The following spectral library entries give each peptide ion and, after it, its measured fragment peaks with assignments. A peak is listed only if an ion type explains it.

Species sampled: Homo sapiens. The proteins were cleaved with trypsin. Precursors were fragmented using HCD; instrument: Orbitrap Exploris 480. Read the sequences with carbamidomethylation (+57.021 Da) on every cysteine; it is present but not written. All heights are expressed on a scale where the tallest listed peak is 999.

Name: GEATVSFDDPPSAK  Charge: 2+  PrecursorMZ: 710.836
155.08 20 int. AT-H2O
159.08 110 a2
173.09 64 int. AT
183.08 10 int. EA-H2O
187.07 274 b2
187.11 18 int. VS
201.09 17 int. EA
201.12 40 y2-NH3
213.09 10 int. DP
218.15 23 y2
240.10 12 b3-H2O
258.11 148 b3
282.14 15 int. PPS
305.18 21 y3
331.16 17 a4
341.15 212 b4-H2O
353.18 19 int. PPSA
359.15 104 b4
402.23 67 y4
430.23 32 a5
440.21 113 b5-H2O
458.23 22 b5
481.28 63 y5-H2O
499.29 999 y5
527.25 23 b6-H2O
614.32 68 y6
701.83 14 p-H2O^2+
729.34 77 y7
876.41 133 y8
904.36 15 b9-H2O
945.43 21 y9-H2O
963.44 560 y9
1044.50 12 y10-H2O
1062.51 172 y10
1163.56 64 y11
1234.59 27 y12
Estimated confidence: near certain, 99%